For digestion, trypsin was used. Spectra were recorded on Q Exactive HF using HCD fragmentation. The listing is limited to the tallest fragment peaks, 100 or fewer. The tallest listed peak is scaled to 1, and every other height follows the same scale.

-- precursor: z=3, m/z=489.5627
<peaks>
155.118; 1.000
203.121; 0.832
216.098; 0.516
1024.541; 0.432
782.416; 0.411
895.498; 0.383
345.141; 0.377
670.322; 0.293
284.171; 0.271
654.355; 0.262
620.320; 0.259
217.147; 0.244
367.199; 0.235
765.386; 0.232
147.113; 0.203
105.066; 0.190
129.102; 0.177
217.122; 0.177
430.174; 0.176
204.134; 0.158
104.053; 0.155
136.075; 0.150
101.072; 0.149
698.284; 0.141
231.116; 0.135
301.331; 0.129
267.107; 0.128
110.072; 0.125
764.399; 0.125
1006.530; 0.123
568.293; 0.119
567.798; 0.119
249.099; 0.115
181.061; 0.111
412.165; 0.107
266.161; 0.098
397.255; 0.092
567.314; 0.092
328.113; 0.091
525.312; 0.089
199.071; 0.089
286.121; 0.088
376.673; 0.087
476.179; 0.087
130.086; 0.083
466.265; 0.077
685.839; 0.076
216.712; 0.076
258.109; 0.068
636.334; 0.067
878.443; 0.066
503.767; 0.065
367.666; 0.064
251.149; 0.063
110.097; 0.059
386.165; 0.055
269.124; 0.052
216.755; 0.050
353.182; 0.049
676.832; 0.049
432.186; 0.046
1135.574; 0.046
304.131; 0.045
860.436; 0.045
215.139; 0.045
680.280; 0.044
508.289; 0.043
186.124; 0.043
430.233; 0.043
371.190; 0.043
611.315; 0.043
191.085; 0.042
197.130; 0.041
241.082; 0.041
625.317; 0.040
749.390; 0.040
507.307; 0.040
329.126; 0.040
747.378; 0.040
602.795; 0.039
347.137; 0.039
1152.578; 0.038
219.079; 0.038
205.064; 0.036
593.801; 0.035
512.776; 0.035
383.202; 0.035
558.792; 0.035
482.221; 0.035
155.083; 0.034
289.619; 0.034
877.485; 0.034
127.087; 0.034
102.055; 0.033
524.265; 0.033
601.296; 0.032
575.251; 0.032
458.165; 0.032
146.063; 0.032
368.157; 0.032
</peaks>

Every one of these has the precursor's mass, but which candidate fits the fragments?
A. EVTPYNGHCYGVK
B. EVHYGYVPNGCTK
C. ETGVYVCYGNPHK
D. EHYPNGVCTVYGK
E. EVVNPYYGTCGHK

Answer: D
Per candidate, the matched b and y ions number 2 for A, 1 for B, 2 for C, 9 for D and 2 for E.

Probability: 0.99
Explained peaks:
  102.055 a1
  110.072 immonium H
  129.102 y1-H2O
  130.086 y1-NH3
  136.075 immonium Y
  147.113 y1
  186.124 y2-H2O
  204.134 y2
  249.099 b2-H2O
  267.107 b2
  367.199 y3
  412.165 b3-H2O
  430.174 b3
  466.265 y4
  567.314 y5
  670.322 y6
  680.280 b6-H2O
  698.284 b6